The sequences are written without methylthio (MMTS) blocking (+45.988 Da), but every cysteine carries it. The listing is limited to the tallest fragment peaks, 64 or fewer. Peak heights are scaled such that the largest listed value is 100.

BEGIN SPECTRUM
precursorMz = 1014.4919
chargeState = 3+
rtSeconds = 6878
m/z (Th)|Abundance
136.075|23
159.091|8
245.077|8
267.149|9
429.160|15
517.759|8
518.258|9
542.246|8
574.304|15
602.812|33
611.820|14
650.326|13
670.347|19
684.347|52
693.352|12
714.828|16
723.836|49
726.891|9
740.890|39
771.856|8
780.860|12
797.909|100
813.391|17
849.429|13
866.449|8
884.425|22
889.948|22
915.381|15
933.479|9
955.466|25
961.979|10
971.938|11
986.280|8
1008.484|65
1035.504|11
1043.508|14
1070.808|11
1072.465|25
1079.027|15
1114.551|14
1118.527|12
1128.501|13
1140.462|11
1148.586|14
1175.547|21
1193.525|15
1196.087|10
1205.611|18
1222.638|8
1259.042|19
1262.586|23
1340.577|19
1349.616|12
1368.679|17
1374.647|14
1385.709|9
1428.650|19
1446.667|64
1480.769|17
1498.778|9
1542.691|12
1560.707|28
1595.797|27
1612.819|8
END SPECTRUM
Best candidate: QRPGQGLEWIGDIYPGSGSTNYNEKFK
Confidence: 0.60
Also possible: -
Observed mass: 3040.454 Da
Peak identities: y8+ (1043.508), y13+ (1428.650), y13++ (714.828), b8+ (866.449), b11+ (1222.638), b11++ (611.820), b16++ (884.425), b25++ (1374.647), b8-NH3+ (849.429), b9-NH3+ (1035.504), b9-H2O++ (517.759), b9-NH3++ (518.258), b10-NH3+ (1148.586), b10-H2O++ (574.304), b11-NH3+ (1205.611), b11-H2O++ (602.812), b14-H2O+ (1595.797), prec-H2O+++ (1008.484), imm(Y) (136.075), imm(W) (159.091)

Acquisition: Enzyme: trypsin. Acquisition was done on LTQ Orbitrap Elite.